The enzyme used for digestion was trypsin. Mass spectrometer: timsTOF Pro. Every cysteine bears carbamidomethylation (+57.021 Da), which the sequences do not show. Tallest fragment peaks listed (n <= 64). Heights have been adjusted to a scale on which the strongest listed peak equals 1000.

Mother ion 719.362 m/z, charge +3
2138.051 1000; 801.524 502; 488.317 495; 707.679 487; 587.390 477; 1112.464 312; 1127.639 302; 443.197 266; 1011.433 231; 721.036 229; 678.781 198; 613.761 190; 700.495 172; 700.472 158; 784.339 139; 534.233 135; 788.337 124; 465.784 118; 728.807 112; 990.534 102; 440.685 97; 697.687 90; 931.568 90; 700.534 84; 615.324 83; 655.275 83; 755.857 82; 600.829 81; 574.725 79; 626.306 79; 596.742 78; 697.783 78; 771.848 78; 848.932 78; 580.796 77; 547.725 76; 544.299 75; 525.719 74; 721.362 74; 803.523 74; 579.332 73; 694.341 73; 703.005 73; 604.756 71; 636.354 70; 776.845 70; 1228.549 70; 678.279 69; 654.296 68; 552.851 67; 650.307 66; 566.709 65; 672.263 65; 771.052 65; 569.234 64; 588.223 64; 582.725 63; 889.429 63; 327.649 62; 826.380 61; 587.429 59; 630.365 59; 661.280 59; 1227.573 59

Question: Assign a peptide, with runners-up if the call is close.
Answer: RGDNPNENNTNETLVSILR - 99%

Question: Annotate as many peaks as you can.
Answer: 801.524 is y7+ | 488.317 is y4+ | 587.390 is y5+ | 1112.464 is b10+ | 1127.639 is y10-H2O+ | 443.197 is b4+ | 1011.433 is b9+ | 613.761 is b11++ | 700.472 is y6+ | 465.784 is y8++ | 728.807 is b13++ | 440.685 is b8-NH3++ | 848.932 is y15-NH3++ | 547.725 is b10-H2O++ | 604.756 is b11-H2O++ | 776.845 is b14-NH3++ | 678.279 is b12++ | 654.296 is b6+ | 569.234 is int. PNENN | 327.649 is b6++ | 826.380 is b15-NH3++

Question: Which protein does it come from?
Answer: Peptidyl-dipeptidase Dcp Metallo peptidase. MEROPS family M03A (SAMN05444388_101320, A0A1M5GA07), residues 254 to 272.

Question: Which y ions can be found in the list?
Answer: y4, y5, y6, y7 and y8.

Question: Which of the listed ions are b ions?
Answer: b4, b6, b9, b10, b11, b12 and b13.

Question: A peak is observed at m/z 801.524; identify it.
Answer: The ion observed at m/z 801.524 is y7+. It represents the last 7 residues (TLVSILR), charge 1+.